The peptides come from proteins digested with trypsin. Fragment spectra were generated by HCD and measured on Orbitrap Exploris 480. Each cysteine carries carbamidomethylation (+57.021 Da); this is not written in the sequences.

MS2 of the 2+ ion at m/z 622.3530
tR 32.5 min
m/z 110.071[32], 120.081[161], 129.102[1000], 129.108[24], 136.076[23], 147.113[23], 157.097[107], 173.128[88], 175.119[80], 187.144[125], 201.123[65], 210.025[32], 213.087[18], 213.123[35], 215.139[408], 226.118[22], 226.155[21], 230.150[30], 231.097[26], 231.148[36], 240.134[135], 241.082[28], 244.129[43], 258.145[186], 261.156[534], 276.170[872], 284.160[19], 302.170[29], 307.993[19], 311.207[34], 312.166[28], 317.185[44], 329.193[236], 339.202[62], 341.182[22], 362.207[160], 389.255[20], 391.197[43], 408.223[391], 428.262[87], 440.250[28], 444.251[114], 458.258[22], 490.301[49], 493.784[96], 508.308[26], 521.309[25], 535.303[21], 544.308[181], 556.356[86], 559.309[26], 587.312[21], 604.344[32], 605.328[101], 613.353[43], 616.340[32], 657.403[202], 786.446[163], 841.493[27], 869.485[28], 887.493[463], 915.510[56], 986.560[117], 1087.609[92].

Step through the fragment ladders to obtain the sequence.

The precursor at m/z 622.3530 with charge 2+ has a neutral mass of 1242.691 Da.

y series from the C-terminal end, starting value H2O + H+ (19.018):
y1 175.119: +156.101 = R
y3 329.193: +154.074 = a gap that may be G + P (this step gives no order)
y4 428.262: +99.069 = V
y5 556.356: +128.094 = K
y6 657.403: +101.047 = T
y7 786.446: +129.043 = E
y8 887.493: +101.047 = T
y9 986.560: +99.067 = V
y10 1087.609: +101.049 = T
Taking the last y ion from MH+ leaves 156.09 = a gap that may be R, or G + V (this step gives no order)

With a proton (1.007) as the starting point, the b ladder from the N-terminus reads:
b? 157.097: +156.090 = a gap that may be R, or G + V (this step gives no order)
b? 258.145: +101.048 = T
b? 458.258: +200.113 = a gap that may be L/I + S, or T + V (this step gives no order)
b? 915.510: +457.252 = a gap, not read here
Taking water and the last b ion from MH+ leaves 310.18 = a gap, not read here

These steps get as far as {156.090}TVTETKV{154.074}R, leaving the gaps open.

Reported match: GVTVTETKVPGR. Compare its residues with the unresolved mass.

GV weighs 156.090, for the gap of 156.090.
PG weighs 154.074, for the gap of 154.074.
The whole peptide comes to 1242.693 Da, against 1242.691 measured.

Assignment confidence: very strong, 99%
Interpreted peaks:
- 175.119: y1
- 329.193: y3
- 428.262: y4
- 556.356: y5
- 657.403: y6
- 786.446: y7
- 887.493: y8
- 444.251: y8++
- 986.560: y9
- 493.784: y9++
- 1087.609: y10
- 544.308: y10++
- 157.097: b2
- 258.145: b3
- 458.258: b5
- 915.510: b9
- 535.303: b11++
- 312.166: y3-NH3
- 869.485: y8-H2O
- 240.134: b3-H2O
- 339.202: b4-H2O
- 440.250: b5-H2O
- 129.102: a2
- 230.150: a3
- 613.353: precursor-H2O++
- 173.128: int VT-CO
- 201.123: int VT
- 213.087: int TE-H2O
- 231.097: int TE
- 284.160: int TVT-H2O
- 302.170: int TVT